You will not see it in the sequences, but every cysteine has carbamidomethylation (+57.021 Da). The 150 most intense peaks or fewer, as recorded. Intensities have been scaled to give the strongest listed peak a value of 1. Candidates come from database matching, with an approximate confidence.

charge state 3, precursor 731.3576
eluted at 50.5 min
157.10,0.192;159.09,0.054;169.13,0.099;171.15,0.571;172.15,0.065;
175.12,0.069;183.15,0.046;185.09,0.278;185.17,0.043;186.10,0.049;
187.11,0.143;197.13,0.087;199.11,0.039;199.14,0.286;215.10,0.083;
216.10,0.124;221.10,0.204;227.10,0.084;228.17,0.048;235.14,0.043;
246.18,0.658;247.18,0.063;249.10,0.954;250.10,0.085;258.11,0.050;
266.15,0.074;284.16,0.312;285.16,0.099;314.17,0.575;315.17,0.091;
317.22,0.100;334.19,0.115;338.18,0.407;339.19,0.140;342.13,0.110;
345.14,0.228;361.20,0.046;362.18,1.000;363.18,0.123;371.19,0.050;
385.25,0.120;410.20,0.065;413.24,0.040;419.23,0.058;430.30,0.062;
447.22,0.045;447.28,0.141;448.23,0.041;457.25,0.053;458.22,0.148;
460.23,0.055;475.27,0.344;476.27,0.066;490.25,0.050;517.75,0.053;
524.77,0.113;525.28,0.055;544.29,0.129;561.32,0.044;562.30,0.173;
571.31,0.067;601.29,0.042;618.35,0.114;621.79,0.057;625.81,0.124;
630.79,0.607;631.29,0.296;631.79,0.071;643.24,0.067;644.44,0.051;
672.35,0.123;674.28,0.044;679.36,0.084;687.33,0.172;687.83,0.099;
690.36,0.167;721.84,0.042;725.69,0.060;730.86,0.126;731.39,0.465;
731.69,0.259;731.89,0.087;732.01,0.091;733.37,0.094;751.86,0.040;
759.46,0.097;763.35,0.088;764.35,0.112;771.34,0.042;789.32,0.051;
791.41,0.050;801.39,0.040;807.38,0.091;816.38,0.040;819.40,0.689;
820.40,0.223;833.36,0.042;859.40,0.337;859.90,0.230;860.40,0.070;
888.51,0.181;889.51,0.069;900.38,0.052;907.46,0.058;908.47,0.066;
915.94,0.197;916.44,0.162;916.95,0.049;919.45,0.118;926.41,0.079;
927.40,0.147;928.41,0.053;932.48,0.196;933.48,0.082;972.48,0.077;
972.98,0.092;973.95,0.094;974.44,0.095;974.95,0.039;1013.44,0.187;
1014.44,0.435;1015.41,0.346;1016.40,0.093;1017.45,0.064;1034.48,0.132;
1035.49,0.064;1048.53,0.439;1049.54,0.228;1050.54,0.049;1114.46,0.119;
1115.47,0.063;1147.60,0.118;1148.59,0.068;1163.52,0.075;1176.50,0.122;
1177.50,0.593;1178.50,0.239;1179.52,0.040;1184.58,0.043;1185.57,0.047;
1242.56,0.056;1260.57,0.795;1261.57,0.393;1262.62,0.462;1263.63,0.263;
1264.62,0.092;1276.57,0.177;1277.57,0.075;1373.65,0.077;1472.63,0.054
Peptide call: (-17.03)-QHLLSQELPEDWDKEDVK
Chance of being right: 99%
Chemical formula: C97H146N24O34; Calculated monoisotopic mass: 2191.0433 Da; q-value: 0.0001; Precursor neutral mass: 2191.051 Da; Residues the ladder does not order: Q1-H2, V17-K18
Matched peaks: 246.18 = y2, 361.20 = y3, 490.25 = y4, 618.35 = y5, 733.37 = y6, 919.45 = y7, 460.23 = y7++, 1034.48 = y8, 517.75 = y8++, 1163.52 = y9, 1260.57 = y10, 630.79 = y10++, 1373.65 = y11, 687.33 = y11++, 751.86 = y12++, 859.40 = y14++, 915.94 = y15++, 972.48 = y16++, 249.10 = b2, 362.18 = b3, 475.27 = b4, 562.30 = b5, 690.36 = b6, 819.40 = b7, 410.20 = b7++, 932.48 = b8, 973.95 = b16++, 228.17 = y2-H2O, 1017.45 = y8-NH3, 1242.56 = y10-H2O, 621.79 = y10-H2O++, 457.25 = b4-H2O, 544.29 = b5-H2O, 672.35 = b6-H2O, 801.39 = b7-H2O, 221.10 = a2, 334.19 = a3, 791.41 = a7, 725.69 = parent-NH3+++, 187.11 = DV-CO internal, 199.11 = PE-CO internal, 215.10 = DV internal, 216.10 = SQ internal, 227.10 = PE internal, 258.11 = QE internal, 342.13 = PED internal, 345.14 = SQE internal, 371.19 = QEL internal, 458.22 = LSQE internal, 643.24 = PEDWD internal, 159.09 = imm(W), 247.18 = y2 iso1, 250.10 = b2 iso1, 363.18 = b3 iso1, 476.27 = b4 iso1, 631.29 = y10++ iso1, 631.79 = y10++ iso2, 687.83 = y11++ iso1, 820.40 = b7 iso1, 859.90 = y14++ iso1, 860.40 = y14++ iso2, 916.44 = y15++ iso1, 916.95 = y15++ iso2, 933.48 = b8 iso1, 972.98 = y16++ iso1, 1035.49 = y8 iso1, 1261.57 = y10 iso1
Probable second peptide in the scan: VVDVCEDTLLAVK/2 at m/z 730.89, with 199.14 = b2, 314.17 = b3, 317.22 = y3, 413.24 = b4, 430.30 = y4, 644.44 = y6, 759.46 = y7, 1048.53 = y9, 1147.60 = y10

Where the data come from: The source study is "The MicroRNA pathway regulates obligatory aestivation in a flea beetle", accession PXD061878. The sample was taken from Psylliodes chrysocephalus. The sample: material: whole body, adult females (pool of 4). Digestion of the proteins employed trypsin. MS instrument: Q Exactive | fragmentation: HCD.